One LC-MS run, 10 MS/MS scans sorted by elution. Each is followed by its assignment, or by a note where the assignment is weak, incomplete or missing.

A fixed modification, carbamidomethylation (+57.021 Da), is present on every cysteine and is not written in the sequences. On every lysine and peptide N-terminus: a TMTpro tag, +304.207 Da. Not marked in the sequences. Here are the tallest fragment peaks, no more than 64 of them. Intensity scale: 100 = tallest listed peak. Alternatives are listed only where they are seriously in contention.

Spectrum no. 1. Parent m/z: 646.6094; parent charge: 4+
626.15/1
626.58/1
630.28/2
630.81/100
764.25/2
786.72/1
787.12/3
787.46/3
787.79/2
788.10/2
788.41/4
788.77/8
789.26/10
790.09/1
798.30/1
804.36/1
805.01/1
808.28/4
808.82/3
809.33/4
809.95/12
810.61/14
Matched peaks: nothing assigned
Top hit: KSM[Oxidation]SVYCTPNKPSR, probability 0.60

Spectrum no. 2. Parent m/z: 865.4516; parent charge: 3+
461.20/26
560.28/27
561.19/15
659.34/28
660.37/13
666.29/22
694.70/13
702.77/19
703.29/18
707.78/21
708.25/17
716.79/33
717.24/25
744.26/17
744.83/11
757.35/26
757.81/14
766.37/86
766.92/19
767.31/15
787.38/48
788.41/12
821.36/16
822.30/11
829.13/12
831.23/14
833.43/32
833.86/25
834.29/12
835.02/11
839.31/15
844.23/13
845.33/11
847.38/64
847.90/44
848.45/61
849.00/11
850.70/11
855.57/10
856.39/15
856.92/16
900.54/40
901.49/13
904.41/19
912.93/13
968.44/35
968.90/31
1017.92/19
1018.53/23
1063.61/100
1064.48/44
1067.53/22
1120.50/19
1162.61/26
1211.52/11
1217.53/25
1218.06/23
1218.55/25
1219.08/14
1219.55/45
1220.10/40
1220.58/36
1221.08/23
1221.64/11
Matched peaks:
461.20 y(5)
560.28 y(6)
659.34 y(7)
660.37 y(7) isotope
666.29 b(11)²⁺
716.79 b(12)²⁺
757.35 b(13)-H2O²⁺ or y(15)-H2O²⁺
766.37 y(15)²⁺ or b(13)²⁺
787.38 y(8)
788.41 y(8) isotope
847.90 b(14)²⁺
900.54 y(9)
901.49 y(9) isotope
904.41 b(15)²⁺
968.44 b(16)²⁺
1017.92 b(17)²⁺
1063.61 y(10)
1064.48 y(10) isotope
1067.53 b(18)²⁺ or y(22)²⁺
1120.50 b(9)
1162.61 y(11)
1217.53 b(10)
Top hit: RGPSGCSGGPNTVYLQVVAAGSR, probability 0.99

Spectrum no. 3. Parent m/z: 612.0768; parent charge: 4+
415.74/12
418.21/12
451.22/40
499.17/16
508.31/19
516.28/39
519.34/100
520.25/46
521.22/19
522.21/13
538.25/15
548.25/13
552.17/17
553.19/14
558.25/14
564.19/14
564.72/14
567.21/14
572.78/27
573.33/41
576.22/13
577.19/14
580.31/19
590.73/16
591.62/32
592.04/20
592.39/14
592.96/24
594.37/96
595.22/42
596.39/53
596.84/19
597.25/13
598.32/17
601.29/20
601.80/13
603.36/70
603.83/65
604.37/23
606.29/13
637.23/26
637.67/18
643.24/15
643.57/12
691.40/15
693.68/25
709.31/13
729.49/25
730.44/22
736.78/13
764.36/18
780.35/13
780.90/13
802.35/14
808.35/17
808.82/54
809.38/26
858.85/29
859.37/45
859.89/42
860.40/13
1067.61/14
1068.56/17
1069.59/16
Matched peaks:
519.34 b(2)
520.25 b(2) isotope
573.33 y(15)³⁺
729.49 b(4)
808.82 y(14)²⁺
859.37 y(15)²⁺
1067.61 b(17)²⁺
Top hit: TLPLTGSTFHDQIAM[Oxidation]LSHR, probability 0.90

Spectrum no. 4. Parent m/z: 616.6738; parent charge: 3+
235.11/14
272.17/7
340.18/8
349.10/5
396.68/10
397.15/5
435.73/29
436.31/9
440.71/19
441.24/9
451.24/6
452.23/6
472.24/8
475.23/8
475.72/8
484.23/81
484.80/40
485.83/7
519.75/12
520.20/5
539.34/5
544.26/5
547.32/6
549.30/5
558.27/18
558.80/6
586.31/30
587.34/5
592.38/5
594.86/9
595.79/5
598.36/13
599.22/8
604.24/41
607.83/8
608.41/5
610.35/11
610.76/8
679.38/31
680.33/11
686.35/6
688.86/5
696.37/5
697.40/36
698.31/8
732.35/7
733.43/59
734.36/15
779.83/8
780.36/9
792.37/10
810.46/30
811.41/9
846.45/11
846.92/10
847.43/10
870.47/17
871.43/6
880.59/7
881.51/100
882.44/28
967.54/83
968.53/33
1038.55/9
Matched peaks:
272.17 y(2)
435.73 y(7)²⁺
452.23 b(1)
472.24 y(4)
475.23 y(8)-H2O²⁺
484.23 y(8)²⁺
519.75 y(9)²⁺
539.34 b(2)
549.30 b(8)-H2O²⁺
558.27 b(8)²⁺
586.31 y(5)
587.34 y(5) isotope
592.38 b(3)-H2O
610.35 b(3)
679.38 b(4)-H2O
680.33 b(4)-H2O isotope
688.86 b(10)²⁺
697.40 b(4)
698.31 b(4) isotope
732.35 b(11)²⁺
733.43 y(6)
734.36 y(6) isotope
792.37 b(5)-H2O
810.46 b(5)
811.41 b(5) isotope
870.47 y(7)
871.43 y(7) isotope
881.51 b(6)
882.44 b(6) isotope
967.54 y(8)
968.53 y(8) isotope
1038.55 y(9)
Top hit: FSASLAPHFNSLPR, probability 0.99

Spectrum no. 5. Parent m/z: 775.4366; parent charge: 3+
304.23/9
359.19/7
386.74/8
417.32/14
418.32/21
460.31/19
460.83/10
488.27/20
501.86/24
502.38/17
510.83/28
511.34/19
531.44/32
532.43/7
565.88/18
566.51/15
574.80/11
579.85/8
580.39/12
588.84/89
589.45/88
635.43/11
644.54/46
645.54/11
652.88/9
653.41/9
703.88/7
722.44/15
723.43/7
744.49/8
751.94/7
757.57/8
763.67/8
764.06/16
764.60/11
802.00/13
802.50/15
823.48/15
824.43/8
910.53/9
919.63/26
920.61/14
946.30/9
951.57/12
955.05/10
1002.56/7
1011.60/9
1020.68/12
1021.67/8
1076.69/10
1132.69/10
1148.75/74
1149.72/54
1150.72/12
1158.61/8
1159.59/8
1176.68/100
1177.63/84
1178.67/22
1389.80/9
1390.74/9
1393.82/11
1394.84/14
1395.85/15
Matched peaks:
304.23 y(2)
417.32 y(3)
418.32 b(1)
488.27 y(4)
531.44 b(2)
532.43 b(2) isotope
579.85 y(10)-H2O²⁺
588.84 y(10)²⁺
635.43 y(5)
644.54 b(3)
645.54 b(3) isotope
652.88 y(11)²⁺
722.44 y(6)
723.43 y(6) isotope
744.49 a(4)
751.94 b(10)²⁺
802.00 b(11)²⁺
823.48 y(7)
824.43 y(7) isotope
919.63 b(5)
920.61 b(5) isotope
951.57 y(8)
1020.68 b(6)
1021.67 b(6) isotope
1148.75 b(7)
1149.72 b(7) isotope
1158.61 y(10)-H2O
1176.68 y(10)
1177.63 y(10) isotope
Top hit: LLLQFTQPQQTSFALER, probability 0.99

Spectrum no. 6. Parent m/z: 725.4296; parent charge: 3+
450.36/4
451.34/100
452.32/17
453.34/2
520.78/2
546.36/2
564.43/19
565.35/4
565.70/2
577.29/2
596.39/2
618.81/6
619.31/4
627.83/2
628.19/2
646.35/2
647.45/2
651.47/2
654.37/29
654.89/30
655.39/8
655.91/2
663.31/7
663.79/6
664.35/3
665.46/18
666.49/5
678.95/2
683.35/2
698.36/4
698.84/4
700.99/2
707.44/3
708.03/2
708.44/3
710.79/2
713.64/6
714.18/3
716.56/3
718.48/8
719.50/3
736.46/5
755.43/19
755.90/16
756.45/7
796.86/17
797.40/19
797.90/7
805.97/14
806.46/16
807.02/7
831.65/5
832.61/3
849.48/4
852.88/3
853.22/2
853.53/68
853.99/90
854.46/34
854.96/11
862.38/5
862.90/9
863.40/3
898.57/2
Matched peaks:
451.34 y(1)
452.32 y(1) isotope
564.43 y(2)
565.35 y(2) isotope
596.39 b(3)
654.37 b(10)-H2O²⁺
665.46 y(3)
666.49 y(3) isotope
683.35 b(4)
718.48 y(4)-H2O
719.50 y(4)-H2O isotope
736.46 y(4)
755.43 b(12)²⁺
796.86 b(13)-H2O²⁺
805.97 b(13)²⁺
853.53 b(14)-H2O²⁺
Top hit: AGYSPIM[Oxidation]LTALATLK, probability 0.99

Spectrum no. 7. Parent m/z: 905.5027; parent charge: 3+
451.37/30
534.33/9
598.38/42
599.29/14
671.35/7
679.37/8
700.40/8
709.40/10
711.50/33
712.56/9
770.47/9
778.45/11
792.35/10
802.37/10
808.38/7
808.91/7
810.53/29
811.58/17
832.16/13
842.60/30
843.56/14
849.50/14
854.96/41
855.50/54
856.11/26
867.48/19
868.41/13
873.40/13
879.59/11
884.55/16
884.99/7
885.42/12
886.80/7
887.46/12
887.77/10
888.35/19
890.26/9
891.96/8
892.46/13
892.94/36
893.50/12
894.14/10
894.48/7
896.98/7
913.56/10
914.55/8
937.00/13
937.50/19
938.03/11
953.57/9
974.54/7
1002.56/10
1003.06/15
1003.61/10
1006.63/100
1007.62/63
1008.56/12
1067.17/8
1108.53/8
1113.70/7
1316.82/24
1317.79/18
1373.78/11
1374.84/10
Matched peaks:
451.37 y(1)
598.38 y(2)
599.29 y(2) isotope
671.35 y(9)²⁺
709.40 b(4)
711.50 y(3)
712.56 y(3) isotope
810.53 b(5)
811.58 b(5) isotope
842.60 y(4)
843.56 y(4) isotope
854.96 y(14)²⁺
879.59 a(6)
913.56 y(5)
937.00 b(17)²⁺
1002.56 b(18)²⁺
1003.61 y(17)²⁺
1006.63 b(7)
1007.62 b(7) isotope
1113.70 y(7)
1316.82 b(11)
1317.79 b(11) isotope
1373.78 b(12)
1374.84 b(12) isotope
Top hit: AGYITPVPGGVGPMTVAMLM[Oxidation]K, probability 0.99

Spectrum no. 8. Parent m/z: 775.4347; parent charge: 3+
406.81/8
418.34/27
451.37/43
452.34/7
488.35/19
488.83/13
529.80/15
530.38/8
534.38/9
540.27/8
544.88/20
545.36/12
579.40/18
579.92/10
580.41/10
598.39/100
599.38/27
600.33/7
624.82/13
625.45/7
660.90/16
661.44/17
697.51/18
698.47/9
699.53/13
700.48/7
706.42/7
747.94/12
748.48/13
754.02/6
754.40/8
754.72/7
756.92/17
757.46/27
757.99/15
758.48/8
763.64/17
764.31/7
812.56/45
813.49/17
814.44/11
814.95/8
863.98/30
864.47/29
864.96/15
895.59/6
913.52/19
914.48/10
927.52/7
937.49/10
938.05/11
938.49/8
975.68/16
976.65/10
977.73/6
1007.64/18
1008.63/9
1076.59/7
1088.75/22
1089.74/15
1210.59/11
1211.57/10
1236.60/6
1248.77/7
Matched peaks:
418.34 b(1)
451.37 y(1)
452.34 y(1) isotope
544.88 b(7)²⁺
598.39 y(2)
599.38 y(2) isotope
624.82 b(8)²⁺
697.51 y(3)
698.47 y(3) isotope
699.53 b(4)
700.48 b(4) isotope
706.42 b(9)²⁺
747.94 b(10)-H2O²⁺ or y(9)-H2O²⁺
756.92 y(9)²⁺ or b(10)²⁺
812.56 b(5) or y(4)
863.98 b(12)²⁺
895.59 y(5)-H2O
913.52 y(5)
914.48 y(5) isotope
937.49 b(13)²⁺
975.68 b(6)
976.65 b(6) isotope
1076.59 y(6)
1088.75 b(7)
1089.74 b(7) isotope
1236.60 y(7)
1248.77 b(8)
Top hit: IPAILYLCYTDVM[Oxidation]K, probability 0.99

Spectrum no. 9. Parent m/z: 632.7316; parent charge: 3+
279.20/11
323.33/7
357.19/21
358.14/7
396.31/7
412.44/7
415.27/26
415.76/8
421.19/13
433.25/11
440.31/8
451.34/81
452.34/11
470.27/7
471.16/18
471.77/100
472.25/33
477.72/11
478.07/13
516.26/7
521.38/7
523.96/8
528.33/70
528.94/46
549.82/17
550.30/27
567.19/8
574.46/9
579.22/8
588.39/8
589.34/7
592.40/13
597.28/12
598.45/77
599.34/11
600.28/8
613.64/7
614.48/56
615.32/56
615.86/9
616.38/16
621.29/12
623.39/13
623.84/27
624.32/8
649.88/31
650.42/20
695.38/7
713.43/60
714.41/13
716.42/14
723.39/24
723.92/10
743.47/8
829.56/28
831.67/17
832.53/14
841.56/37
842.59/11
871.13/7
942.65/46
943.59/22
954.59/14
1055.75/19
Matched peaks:
357.19 y(3)²⁺
415.27 b(6)²⁺
433.25 a(2) or y(1)-H2O
451.34 y(1)
452.34 y(1) isotope
471.77 b(7)²⁺
528.33 b(8)²⁺
574.46 b(3)
592.40 b(9)²⁺
598.45 y(2)
599.34 y(2) isotope
649.88 b(10)²⁺
695.38 y(3)-H2O
713.43 y(3)
714.41 y(3) isotope
716.42 b(5)
723.39 b(11)²⁺
829.56 b(6)
841.56 y(4)
842.59 y(4) isotope
942.65 b(7)
943.59 b(7) isotope
954.59 y(5)
1055.75 b(8)
Top hit: VGLAALIIQDFK, probability 0.99

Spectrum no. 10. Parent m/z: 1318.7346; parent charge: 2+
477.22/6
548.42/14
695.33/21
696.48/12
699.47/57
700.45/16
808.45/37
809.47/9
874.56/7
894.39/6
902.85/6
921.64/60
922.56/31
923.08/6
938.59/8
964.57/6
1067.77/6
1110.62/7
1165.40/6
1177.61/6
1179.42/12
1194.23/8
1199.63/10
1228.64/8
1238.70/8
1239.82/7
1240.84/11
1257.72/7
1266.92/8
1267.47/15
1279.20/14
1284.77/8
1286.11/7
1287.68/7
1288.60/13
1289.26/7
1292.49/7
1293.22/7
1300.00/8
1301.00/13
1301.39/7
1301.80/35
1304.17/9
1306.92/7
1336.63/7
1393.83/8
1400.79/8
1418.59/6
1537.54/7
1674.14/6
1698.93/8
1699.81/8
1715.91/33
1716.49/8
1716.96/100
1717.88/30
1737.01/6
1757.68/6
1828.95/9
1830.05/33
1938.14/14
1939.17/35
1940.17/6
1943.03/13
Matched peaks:
477.22 b(2)
548.42 b(3)
695.33 b(4)
696.48 b(4) isotope
699.47 y(7)
700.45 y(7) isotope
808.45 b(5)
809.47 b(5) isotope
921.64 b(6)
922.56 b(6) isotope
1177.61 y(11)
1287.68 y(12)-H2O
1288.60 y(12)-NH3
1698.93 y(16)-NH3
1699.81 y(16)-NH3 isotope
1715.91 y(16)
1828.95 y(17)
1938.14 b(15)
Top hit: TAAFLLPILSQIYSDGPGEALR, probability 0.90

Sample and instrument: Sample species: Homo sapiens. Sample details: strain: Ramos; material: cells; extract: streptavidin enrichment of probe-labelled proteins (protein-directed ABPP); method: TMT multiplex, MS3, Orbitrap; multiplexed conditions: DMSO or competitors FWG-1A, FWG-1B, FWG-2A, FWG-2B (50 µM, 3 h) followed by alkyne probes FWG-3A, FWG-3B, FWG-4A, FWG-4B (10 µM, 1 h); fraction: 01. Digestion: trypsin. Ion dissociation was performed by CID. MS2 resolution: low (0.5 m/z tolerance).